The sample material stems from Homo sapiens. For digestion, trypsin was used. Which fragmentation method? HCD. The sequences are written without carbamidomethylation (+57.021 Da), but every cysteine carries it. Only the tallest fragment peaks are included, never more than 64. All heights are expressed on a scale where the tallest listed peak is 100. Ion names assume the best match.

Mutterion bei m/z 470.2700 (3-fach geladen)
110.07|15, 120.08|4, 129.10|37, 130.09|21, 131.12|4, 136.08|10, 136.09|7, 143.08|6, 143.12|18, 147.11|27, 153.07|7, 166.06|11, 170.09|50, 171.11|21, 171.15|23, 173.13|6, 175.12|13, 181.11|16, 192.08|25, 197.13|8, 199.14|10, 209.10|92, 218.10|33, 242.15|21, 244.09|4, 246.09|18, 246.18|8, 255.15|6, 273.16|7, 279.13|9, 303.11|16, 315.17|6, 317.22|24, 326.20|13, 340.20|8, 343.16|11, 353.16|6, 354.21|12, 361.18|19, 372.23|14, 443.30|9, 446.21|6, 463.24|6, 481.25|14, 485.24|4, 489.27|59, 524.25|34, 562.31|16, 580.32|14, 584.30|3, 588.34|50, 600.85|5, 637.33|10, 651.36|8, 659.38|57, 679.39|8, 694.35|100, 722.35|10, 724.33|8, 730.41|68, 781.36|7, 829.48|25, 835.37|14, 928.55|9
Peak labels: imm H at 110.07; y1-H2O+ at 129.10; y1-NH3+ at 130.09; int(AA) at 143.08; int(VA-CO) at 143.12; y1+ at 147.11; int(VA) at 171.11; int(VV-CO) at 171.15; a2+ at 181.11; int(VV) at 199.14; b2+ at 209.10; int(VAA) at 242.15; int(GDA) at 244.09; y2+ at 246.18; int(GSK-H2O) at 255.15; int(GSK) at 273.16; y3+ at 317.22; b7++ at 340.20; int(AVGD) at 343.16; b4+ at 353.16; int(GSKV) at 372.23; b5-H2O+ at 463.24; b5+ at 481.25; y5+ at 489.27; b6-H2O+ at 562.31; b6+ at 580.32; y6+ at 588.34; y7+ at 659.38; b7+ at 679.39; y8+ at 730.41; y9+ at 829.48; y10+ at 928.55
Matches:
  AHGSKVVAAVGDAVK: 99%
Mods: none
Calculated monoisotopic mass: 1407.7834 Da
Precursor mass error: +3.4 ppm
Share of listed intensity explained: 60%
Protein match: Hemoglobin subunit zeta (HBZ, P02008)
Location: 58-72
Protein's organism: Homo sapiens
Measured neutral mass: 1407.788 Da